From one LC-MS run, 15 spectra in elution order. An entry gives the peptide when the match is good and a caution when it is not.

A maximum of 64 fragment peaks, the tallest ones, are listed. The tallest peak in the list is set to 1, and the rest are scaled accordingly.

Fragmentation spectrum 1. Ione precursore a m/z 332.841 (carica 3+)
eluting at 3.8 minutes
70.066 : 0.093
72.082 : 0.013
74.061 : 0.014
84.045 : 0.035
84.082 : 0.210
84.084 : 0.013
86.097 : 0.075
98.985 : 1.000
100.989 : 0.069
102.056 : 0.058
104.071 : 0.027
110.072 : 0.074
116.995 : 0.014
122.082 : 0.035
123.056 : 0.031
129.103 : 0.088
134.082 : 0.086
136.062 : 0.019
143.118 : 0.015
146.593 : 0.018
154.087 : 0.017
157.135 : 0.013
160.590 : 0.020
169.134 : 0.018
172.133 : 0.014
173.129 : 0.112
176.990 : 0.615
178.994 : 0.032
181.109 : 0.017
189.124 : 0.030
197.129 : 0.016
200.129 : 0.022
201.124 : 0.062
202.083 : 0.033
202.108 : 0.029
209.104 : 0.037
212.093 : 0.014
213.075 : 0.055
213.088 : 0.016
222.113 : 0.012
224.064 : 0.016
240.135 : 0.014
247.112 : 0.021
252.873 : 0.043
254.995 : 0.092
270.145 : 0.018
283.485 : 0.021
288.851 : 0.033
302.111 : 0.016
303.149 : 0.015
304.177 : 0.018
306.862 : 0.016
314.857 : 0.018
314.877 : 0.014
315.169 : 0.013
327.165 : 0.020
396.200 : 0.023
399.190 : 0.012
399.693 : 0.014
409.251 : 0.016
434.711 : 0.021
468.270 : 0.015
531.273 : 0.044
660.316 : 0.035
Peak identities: 247.112 [y2]; 202.108 [y3(2+)]; 531.273 [y5]; 660.316 [y6]; 399.190 [y7(2+)]; 434.711 [y8(2+)]; 160.590 [b3-NH3(2+)]; 327.165 [prec-NH3(3+)]; 70.066 [imm P]; 84.045 [imm E-H2O]; 84.082 [imm K-NH3]; 102.056 [imm E]; 110.072 [imm H]
Plausible peptides:
1) KAHEGARPM	fairly high
Mods: none
Elemental formula: C41H69N15O12S
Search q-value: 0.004

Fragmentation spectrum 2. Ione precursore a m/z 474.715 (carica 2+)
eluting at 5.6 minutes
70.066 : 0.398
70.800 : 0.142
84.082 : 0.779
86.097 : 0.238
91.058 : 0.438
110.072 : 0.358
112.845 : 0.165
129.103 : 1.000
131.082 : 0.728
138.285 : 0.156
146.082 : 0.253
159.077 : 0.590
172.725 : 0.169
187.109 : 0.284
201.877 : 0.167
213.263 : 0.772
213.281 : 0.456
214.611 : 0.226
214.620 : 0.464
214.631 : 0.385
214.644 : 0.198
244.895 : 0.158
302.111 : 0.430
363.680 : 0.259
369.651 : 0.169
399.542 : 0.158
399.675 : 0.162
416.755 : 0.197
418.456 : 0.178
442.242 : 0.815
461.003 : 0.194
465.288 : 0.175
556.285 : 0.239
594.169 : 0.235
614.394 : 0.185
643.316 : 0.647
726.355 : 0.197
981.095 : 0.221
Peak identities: no ion series assigned
Plausible peptides: no confident match

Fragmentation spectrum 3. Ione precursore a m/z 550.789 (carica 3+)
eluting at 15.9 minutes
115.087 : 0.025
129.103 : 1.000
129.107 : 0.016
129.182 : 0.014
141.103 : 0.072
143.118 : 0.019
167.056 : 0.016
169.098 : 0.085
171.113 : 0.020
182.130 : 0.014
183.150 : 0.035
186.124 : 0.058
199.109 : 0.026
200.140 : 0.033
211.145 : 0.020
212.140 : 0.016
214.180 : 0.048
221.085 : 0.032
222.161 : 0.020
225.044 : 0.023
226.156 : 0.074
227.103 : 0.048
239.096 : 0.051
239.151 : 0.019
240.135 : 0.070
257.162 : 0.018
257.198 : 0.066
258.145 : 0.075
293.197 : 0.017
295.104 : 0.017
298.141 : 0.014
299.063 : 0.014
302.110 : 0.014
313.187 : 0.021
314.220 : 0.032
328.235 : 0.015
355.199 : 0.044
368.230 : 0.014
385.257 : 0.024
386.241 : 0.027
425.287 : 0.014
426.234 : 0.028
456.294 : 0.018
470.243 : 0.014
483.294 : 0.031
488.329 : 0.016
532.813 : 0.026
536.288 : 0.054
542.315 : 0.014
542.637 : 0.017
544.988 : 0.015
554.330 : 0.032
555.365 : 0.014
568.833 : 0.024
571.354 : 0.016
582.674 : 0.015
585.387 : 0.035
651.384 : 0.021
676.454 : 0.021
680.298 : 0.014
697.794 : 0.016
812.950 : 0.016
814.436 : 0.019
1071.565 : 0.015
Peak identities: no ion series assigned
Plausible peptides: no peptide assigned

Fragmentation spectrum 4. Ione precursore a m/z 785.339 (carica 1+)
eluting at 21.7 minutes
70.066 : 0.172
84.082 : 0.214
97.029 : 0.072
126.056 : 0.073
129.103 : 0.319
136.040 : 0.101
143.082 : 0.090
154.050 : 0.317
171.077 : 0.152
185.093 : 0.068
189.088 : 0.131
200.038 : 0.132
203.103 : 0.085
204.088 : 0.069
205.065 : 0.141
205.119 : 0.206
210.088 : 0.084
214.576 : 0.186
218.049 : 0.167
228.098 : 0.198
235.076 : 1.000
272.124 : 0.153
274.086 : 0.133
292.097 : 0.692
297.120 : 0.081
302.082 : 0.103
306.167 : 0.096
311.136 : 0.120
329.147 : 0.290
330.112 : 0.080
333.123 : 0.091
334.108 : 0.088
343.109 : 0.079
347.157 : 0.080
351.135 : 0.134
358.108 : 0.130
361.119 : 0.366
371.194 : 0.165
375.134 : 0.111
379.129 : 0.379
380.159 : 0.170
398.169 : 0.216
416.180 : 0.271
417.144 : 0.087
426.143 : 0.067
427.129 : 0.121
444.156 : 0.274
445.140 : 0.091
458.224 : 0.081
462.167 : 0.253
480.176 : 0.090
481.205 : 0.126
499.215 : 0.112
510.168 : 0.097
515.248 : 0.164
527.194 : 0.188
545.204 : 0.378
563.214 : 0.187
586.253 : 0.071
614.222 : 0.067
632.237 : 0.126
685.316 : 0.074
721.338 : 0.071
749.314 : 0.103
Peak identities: 205.119 [y2]; 306.167 [y3]; 235.076 [b2]; 292.097 [b3]; 379.129 [b4]; 480.176 [b5]; 171.077 [b2-CH4SO]; 228.098 [b3-CH4SO]; 361.119 [b4-H2O]; 416.180 [b5-CH4SO]; 462.167 [b5-H2O]; 563.214 [b6-H2O]; 351.135 [a4]; 721.338 [prec-CH4SO]; 347.157 [internal-GSTT]
Plausible peptides:
1) SM(ox)GSTTSV	fairly high
Mods: oxidation on M2
Elemental formula: C29H52N8O15S
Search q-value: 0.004

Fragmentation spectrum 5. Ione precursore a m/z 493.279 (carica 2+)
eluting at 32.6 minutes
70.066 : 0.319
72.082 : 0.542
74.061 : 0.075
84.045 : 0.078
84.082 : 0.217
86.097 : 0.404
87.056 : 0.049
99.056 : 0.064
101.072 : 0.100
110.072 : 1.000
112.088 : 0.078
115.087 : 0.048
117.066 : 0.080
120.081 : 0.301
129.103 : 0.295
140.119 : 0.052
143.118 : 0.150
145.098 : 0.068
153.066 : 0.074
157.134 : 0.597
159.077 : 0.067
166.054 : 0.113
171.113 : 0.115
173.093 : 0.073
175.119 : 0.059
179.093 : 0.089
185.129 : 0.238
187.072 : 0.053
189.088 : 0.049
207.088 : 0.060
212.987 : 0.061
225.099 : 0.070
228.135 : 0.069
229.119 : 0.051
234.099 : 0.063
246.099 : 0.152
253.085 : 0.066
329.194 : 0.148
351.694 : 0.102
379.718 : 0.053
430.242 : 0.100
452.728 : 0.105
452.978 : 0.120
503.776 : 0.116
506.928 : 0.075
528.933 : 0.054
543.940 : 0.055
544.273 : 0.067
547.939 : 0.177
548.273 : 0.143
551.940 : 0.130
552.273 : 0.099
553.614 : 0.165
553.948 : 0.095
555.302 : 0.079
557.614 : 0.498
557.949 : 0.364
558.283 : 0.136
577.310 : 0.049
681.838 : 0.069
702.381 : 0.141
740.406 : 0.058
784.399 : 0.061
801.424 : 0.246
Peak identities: no ion series assigned
Plausible peptides: no peptide assigned

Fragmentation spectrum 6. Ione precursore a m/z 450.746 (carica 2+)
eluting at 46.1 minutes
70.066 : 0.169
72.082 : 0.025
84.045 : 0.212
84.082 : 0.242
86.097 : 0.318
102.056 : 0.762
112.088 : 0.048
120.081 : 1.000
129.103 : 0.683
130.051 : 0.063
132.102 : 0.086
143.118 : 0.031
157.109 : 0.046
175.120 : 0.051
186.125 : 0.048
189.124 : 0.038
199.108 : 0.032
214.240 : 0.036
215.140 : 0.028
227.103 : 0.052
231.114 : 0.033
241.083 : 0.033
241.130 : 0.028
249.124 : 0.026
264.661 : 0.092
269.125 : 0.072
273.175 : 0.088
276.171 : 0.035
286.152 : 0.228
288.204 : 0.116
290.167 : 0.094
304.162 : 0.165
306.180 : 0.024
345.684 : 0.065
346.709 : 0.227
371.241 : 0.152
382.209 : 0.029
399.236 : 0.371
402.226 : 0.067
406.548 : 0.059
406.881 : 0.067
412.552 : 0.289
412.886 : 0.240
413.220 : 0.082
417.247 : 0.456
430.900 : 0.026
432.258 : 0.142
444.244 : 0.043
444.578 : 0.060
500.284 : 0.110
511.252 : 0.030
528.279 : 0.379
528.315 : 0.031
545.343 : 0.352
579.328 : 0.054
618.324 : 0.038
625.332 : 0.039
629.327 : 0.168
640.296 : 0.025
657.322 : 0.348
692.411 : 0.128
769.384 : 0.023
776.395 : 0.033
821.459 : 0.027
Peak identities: no ion series assigned
Plausible peptides: unknown

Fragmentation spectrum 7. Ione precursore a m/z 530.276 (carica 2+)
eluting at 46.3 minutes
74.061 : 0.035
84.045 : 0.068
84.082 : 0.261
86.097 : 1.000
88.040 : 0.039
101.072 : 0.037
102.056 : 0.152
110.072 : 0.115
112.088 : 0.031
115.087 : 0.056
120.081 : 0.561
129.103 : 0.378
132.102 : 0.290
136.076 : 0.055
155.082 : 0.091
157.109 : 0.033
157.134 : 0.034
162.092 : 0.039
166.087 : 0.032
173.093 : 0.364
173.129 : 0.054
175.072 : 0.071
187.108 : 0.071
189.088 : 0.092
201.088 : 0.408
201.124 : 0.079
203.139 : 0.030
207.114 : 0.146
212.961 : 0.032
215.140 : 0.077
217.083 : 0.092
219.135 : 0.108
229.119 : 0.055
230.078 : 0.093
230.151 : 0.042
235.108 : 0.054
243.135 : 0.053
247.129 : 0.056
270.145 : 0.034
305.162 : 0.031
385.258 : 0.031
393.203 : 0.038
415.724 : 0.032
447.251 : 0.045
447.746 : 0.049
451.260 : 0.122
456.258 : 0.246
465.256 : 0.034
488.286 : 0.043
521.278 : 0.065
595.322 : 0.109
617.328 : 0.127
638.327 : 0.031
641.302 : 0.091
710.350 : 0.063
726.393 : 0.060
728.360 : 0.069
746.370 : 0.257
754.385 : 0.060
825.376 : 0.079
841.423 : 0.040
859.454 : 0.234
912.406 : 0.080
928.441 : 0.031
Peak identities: 132.102 [y1]; 203.139 [y2]; 488.286 [y4]; 617.328 [y5]; 746.370 [y6]; 859.454 [y7]; 201.088 [b2]; 728.360 [b6]; 928.441 [b8]; 710.350 [b6-H2O]; 173.093 [a2]; 84.045 [imm E-H2O]; 86.097 [imm L/I]; 102.056 [imm E]; 112.088 [imm R-NH3]
Plausible peptides:
1) AEIEEREAL	fairly high
Mods: none
Elemental formula: C44H74N12O18
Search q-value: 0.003

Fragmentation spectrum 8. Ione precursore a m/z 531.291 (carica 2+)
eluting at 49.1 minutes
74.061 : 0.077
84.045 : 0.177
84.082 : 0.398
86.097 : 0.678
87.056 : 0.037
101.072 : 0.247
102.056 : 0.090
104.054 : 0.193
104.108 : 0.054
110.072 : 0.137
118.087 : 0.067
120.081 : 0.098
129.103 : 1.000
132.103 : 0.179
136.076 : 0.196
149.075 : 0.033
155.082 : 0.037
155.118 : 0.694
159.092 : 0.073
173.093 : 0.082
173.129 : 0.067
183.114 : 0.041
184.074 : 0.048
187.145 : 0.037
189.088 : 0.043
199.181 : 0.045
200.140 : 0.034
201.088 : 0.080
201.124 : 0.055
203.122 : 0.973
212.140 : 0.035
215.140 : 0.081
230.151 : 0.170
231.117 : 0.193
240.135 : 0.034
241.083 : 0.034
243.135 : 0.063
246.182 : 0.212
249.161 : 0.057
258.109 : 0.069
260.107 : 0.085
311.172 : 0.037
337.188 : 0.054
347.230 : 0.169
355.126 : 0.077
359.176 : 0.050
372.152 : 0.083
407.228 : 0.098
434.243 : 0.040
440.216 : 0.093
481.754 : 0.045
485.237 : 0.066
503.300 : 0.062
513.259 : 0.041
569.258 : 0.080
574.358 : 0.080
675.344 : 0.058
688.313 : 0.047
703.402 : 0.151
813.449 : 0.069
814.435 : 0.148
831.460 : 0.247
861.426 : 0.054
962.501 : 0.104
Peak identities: 118.087 [y1]; 246.182 [y2]; 347.230 [y3]; 574.358 [y5]; 703.402 [y6]; 831.460 [y7]; 962.501 [y8]; 481.754 [y8(2+)]; 231.117 [b2]; 359.176 [b3]; 813.449 [y7-H2O]; 814.435 [y7-NH3]; 407.228 [y7-H2O(2+)]; 203.122 [a2]; 372.152 [internal-QEN]; 485.237 [internal-QENI]; 74.061 [imm T]; 84.045 [imm E-H2O]; 84.082 [imm K-NH3]; 86.097 [imm L/I]; 87.056 [imm N]; 101.072 [imm Q]; 102.056 [imm E]; 104.054 [imm M]
Plausible peptides:
1) VMQENITKV	high
Mods: none
Elemental formula: C45H80N12O15S
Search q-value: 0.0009

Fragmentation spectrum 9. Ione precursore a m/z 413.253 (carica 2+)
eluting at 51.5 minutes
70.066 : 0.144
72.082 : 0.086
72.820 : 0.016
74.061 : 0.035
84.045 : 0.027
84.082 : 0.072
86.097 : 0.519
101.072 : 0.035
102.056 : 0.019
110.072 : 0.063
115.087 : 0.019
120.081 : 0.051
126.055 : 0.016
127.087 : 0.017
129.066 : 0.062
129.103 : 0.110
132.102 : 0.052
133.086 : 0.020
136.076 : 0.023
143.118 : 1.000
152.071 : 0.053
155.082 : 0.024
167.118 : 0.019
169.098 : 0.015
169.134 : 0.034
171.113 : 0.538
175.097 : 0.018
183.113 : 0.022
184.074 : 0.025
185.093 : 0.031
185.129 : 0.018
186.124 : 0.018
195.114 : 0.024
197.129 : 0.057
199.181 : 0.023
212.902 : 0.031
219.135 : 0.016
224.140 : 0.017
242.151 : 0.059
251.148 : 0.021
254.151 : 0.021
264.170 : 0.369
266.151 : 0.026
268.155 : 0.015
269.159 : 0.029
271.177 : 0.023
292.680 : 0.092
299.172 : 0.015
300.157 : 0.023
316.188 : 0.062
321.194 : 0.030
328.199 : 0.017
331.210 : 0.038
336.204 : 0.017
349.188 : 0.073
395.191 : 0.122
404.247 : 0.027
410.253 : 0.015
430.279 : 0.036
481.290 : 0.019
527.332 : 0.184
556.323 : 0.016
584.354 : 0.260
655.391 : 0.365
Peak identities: 331.210 [y3]; 430.279 [y4]; 527.332 [y5]; 264.170 [y5(2+)]; 584.354 [y6]; 292.680 [y6(2+)]; 655.391 [y7]; 328.199 [y7(2+)]; 171.113 [b2]; 242.151 [b3]; 299.172 [b4]; 224.140 [b3-H2O]; 143.118 [a2]; 271.177 [a4]; 404.247 [prec-H2O(2+)]; 101.072 [internal-AG-CO]; 127.087 [internal-GP-CO]; 129.066 [internal-AG]; 155.082 [internal-GP]; 169.134 [internal-PV-CO]; 185.129 [internal-LA]; 197.129 [internal-PV]; 254.151 [internal-GPV]; 410.253 [internal-GPVR]; 70.066 [imm P]; 72.082 [imm V]; 86.097 [imm L/I]
Plausible peptides:
1) GLAGPVRGV	high
Mods: none
Elemental formula: C36H64N12O10
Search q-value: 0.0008

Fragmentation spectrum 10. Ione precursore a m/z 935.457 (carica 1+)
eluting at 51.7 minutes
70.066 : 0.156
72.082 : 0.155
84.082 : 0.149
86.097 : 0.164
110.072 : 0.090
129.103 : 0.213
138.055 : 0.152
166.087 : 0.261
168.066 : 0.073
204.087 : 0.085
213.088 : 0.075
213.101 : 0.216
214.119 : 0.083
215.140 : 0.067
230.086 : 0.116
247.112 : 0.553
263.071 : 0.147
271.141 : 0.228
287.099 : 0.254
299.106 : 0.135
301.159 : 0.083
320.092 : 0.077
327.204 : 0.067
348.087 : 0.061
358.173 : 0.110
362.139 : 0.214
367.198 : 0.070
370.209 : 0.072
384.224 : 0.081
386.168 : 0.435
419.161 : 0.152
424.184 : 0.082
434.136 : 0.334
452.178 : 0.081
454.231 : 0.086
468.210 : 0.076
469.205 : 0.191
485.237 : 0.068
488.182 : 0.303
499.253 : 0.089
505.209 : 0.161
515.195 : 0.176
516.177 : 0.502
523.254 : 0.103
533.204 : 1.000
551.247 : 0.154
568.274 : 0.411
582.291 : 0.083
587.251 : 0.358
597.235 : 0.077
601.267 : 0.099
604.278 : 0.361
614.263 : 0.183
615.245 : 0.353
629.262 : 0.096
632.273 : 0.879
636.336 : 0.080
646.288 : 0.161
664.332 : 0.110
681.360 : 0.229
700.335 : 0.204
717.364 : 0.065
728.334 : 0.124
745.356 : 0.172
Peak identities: 247.112 [b2]; 362.139 [b3]; 419.161 [b4]; 533.204 [b5]; 632.273 [b6]; 745.356 [b7]; 469.205 [b5-CH4SO]; 515.195 [b5-H2O]; 516.177 [b5-NH3]; 568.274 [b6-CH4SO]; 614.263 [b6-H2O]; 615.245 [b6-NH3]; 681.360 [b7-CH4SO]; 728.334 [b7-NH3]; 505.209 [a5]; 604.278 [a6]; 717.364 [a7]; 271.141 [internal-GNV]; 287.099 [internal-DGN]; 320.092 [internal-M(ox)DG]; 327.204 [internal-NVI]; 384.224 [internal-GNVI]; 386.168 [internal-DGNV]; 434.136 [internal-M(ox)DGN]; 72.082 [imm V]; 86.097 [imm L/I]
Plausible peptides:
1) VM(ox)DGNVITA	fairly high
Mods: oxidation on M2
Elemental formula: C38H66N10O15S
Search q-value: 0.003

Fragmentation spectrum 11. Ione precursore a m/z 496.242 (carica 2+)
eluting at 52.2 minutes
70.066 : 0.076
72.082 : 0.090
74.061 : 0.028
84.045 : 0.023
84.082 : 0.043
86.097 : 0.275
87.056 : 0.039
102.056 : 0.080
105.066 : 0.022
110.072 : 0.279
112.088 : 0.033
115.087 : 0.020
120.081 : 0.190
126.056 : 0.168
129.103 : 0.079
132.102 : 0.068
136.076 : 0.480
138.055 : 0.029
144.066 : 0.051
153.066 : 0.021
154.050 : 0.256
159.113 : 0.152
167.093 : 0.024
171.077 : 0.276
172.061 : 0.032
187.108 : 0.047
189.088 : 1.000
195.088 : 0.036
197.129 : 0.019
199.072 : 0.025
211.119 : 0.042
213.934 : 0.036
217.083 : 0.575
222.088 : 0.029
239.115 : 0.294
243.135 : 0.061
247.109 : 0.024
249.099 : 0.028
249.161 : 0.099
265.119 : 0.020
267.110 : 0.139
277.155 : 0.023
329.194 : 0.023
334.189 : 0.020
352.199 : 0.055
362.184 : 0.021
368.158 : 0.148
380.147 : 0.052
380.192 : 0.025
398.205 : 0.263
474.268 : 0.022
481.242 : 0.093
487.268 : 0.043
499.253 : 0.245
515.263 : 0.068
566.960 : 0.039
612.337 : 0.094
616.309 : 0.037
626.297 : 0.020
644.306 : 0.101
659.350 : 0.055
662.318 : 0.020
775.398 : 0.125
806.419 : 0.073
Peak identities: 132.102 [y1]; 398.205 [y3]; 499.253 [y4]; 612.337 [y5]; 775.398 [y6]; 217.083 [b2]; 380.147 [b3]; 243.135 [y2-H2O]; 380.192 [y3-H2O]; 481.242 [y4-H2O]; 199.072 [b2-H2O]; 189.088 [a2]; 211.119 [internal-TH-CO]; 239.115 [internal-TH]; 249.099 [internal-HE-H2O]; 249.161 [internal-YI-CO]; 267.110 [internal-HE]; 277.155 [internal-YI]; 334.189 [internal-ITH-H2O]; 352.199 [internal-ITH]; 368.158 [internal-THE]; 515.263 [internal-YITH]; 74.061 [imm T]; 84.045 [imm E-H2O]; 86.097 [imm L/I]; 102.056 [imm E]; 110.072 [imm H]; 136.076 [imm Y]
Plausible peptides:
1) SEYITHEI	low
2) SEYLTHEL	very low
I/L variants: identical fragment masses.

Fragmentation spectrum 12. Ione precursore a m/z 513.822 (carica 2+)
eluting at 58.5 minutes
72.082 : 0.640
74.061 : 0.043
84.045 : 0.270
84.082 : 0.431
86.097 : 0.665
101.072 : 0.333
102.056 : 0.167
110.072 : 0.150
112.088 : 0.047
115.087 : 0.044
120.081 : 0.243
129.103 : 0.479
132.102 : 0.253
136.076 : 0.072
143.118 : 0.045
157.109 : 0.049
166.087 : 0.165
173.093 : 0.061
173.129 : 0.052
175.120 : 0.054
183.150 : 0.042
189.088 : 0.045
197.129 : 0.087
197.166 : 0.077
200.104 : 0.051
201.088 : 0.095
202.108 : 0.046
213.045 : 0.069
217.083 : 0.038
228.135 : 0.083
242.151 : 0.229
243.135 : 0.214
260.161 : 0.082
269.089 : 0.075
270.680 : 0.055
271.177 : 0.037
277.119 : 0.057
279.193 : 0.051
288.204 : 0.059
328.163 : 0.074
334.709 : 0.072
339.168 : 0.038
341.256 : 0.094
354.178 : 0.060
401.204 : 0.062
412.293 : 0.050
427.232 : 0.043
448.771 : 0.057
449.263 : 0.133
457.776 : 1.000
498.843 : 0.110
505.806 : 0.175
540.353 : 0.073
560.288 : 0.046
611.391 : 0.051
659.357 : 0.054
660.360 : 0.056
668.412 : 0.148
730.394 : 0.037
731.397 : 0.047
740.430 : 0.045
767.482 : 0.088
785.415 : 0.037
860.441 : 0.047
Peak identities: 132.102 [y1]; 260.161 [y2]; 341.256 [b3]; 412.293 [b4]; 540.353 [b5]; 270.680 [b5(2+)]; 668.412 [b6]; 334.709 [b6(2+)]; 767.482 [b7]; 242.151 [y2-H2O]; 243.135 [y2-NH3]; 328.163 [internal-AQQ]; 427.232 [internal-AQQV]; 72.082 [imm V]; 84.045 [imm Q-NH3]; 84.082 [imm K-NH3]; 86.097 [imm L/I]; 101.072 [imm Q]
Plausible peptides:
1) KVIAQQVQL	fairly high
Mods: none
Elemental formula: C46H83N13O13
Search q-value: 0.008

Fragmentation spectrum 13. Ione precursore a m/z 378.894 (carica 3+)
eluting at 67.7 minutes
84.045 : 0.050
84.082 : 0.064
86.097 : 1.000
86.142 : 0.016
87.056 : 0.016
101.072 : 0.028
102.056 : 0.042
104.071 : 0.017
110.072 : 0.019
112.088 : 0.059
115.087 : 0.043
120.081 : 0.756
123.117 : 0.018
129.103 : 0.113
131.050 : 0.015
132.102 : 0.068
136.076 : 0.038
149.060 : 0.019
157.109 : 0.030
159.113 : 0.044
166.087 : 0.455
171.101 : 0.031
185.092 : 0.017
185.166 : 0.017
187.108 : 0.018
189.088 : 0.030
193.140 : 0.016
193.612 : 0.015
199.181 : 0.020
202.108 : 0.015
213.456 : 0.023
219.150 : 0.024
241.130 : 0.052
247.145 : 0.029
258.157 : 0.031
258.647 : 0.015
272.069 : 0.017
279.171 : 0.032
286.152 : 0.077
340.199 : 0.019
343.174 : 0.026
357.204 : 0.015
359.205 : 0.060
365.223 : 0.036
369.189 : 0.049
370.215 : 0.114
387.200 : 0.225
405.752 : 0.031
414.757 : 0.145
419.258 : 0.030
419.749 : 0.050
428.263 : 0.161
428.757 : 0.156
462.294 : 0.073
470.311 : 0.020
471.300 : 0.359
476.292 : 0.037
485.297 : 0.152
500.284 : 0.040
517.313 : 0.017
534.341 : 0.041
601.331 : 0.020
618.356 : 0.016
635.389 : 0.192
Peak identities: 166.087 [y1]; 279.171 [y2]; 534.341 [y4]; 635.389 [y5]; 286.152 [b2]; 387.200 [b3]; 500.284 [b4]; 601.331 [b5]; 428.757 [b7(2+)]; 485.297 [b8(2+)]; 517.313 [y4-NH3]; 369.189 [b3-H2O]; 370.215 [b6-H2O(2+)]; 419.749 [b7-H2O(2+)]; 476.292 [b8-H2O(2+)]; 258.157 [a2]; 359.205 [a3]; 470.311 [internal-LTRV]; 84.045 [imm E-H2O]; 86.097 [imm L/I]; 102.056 [imm E]; 112.088 [imm R-NH3]; 120.081 [imm F]
Plausible peptides:
1) RETLTRVLF	high
Mods: none
Elemental formula: C51H87N15O14
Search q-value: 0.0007

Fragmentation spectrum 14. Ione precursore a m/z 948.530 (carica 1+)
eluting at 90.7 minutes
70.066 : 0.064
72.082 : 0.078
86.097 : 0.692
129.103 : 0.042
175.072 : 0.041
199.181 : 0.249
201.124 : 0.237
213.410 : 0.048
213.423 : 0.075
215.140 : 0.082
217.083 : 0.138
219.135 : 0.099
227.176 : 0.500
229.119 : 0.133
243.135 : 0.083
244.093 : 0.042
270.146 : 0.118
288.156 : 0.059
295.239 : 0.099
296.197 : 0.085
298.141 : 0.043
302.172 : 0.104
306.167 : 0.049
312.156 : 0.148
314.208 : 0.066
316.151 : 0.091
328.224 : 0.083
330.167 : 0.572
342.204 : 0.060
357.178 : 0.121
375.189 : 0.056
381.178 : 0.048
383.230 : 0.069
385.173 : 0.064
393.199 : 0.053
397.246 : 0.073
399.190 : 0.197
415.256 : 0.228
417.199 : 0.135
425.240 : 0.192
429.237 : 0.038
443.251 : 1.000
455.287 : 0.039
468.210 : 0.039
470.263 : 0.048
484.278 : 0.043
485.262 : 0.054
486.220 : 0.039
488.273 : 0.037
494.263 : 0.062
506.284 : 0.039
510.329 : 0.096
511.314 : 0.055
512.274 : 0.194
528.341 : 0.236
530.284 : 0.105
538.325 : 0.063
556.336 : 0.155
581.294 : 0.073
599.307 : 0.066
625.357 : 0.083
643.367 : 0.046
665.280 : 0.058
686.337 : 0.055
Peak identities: 219.135 [y2]; 306.167 [y3]; 393.199 [y4]; 506.284 [y5]; 229.119 [b2]; 342.204 [b3]; 443.251 [b4]; 556.336 [b5]; 643.367 [b6]; 288.156 [y3-H2O]; 375.189 [y4-H2O]; 488.273 [y5-H2O]; 425.240 [b4-H2O]; 538.325 [b5-H2O]; 625.357 [b6-H2O]; 201.124 [a2]; 314.208 [a3]; 415.256 [a4]; 528.341 [a5]; 302.172 [internal-TLS]; 312.156 [internal-DIT-H2O]; 328.224 [internal-ITL]; 330.167 [internal-DIT]; 86.097 [imm L/I]
Plausible peptides:
1) IDITLSSSL	medium
2) ILTDISSSL	very low
The fragments do not clearly separate these candidates.

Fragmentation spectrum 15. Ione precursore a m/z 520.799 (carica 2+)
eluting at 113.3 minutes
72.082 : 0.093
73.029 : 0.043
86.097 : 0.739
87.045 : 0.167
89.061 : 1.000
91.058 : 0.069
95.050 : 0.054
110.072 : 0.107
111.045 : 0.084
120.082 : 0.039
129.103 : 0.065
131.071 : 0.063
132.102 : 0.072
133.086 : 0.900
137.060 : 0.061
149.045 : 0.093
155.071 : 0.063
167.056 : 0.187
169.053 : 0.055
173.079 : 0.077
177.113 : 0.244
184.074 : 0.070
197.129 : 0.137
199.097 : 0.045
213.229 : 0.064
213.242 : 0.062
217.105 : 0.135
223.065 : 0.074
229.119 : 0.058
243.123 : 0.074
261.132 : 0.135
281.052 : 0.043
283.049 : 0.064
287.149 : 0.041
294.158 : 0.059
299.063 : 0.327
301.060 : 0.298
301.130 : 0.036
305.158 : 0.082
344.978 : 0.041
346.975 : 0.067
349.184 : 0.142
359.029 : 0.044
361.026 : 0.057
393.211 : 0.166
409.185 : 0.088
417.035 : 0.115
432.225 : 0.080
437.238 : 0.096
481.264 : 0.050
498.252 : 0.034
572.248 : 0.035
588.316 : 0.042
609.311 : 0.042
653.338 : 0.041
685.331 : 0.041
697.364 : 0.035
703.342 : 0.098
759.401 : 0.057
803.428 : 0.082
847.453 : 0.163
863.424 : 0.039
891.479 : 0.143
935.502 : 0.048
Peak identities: no ion series assigned
Plausible peptides: unassigned

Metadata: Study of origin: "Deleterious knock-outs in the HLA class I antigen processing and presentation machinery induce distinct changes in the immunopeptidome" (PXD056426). The sample under study is from Homo sapiens. Conditions of this sample: strain: HAP1; material: cultured cells; extract: HLA class I immunopeptides (W6/32 immunoprecipitation). There was no protease digestion in this experiment. MS/MS on Q Exactive HF, fragmentation by HCD.